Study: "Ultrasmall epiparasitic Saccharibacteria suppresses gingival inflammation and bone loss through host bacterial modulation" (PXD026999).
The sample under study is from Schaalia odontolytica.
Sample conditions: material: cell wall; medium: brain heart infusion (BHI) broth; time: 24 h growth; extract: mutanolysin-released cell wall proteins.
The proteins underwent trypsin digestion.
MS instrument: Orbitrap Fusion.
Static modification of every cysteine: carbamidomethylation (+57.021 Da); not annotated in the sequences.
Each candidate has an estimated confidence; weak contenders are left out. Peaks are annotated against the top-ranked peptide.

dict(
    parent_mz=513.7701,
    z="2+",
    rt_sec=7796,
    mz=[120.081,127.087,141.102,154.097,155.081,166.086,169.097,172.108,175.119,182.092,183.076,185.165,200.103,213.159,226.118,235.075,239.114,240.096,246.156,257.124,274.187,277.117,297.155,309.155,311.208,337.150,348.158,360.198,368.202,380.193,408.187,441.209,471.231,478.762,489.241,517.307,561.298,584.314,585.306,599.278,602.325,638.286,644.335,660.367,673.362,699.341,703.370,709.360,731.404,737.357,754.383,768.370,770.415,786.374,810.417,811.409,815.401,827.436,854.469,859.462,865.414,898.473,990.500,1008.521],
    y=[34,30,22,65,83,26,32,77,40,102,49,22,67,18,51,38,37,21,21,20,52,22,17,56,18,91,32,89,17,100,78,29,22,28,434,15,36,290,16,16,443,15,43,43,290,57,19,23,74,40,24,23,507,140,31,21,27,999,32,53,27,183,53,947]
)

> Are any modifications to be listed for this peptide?
Nope.

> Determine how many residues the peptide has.
10 residues long.

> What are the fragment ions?
127.087 int(GP-CO), 141.102 int(PA-CO), 155.081 int(GP), 169.097 int(PA), 172.108 a2, 175.119 y1, 182.092 b2-H2O, 183.076 b2-NH3, 200.103 b2, 226.118 int(AGP), 239.114 b3-H2O, 240.096 b3-NH3, 246.156 y2, 257.124 b3, 297.155 int(AGPA), 337.150 b4-NH3, 360.198 y3, 408.187 b5-NH3, 471.231 y4-H2O, 489.241 y4, 584.314 y5-H2O, 602.325 y5, 673.362 y6, 770.415 y7, 810.417 y8-NH3, 827.436 y8, 898.473 y9

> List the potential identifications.
1. QAGPAIENAR - 99%

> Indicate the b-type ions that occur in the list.
b2 and b3.

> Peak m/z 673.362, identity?
m/z 673.362 is due to y6, that is, the last 6 residues (AIENAR), charge 1+.

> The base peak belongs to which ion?
The ion y8 accounts for m/z 827.436: the last 8 residues (GPAIENAR), charge 1+.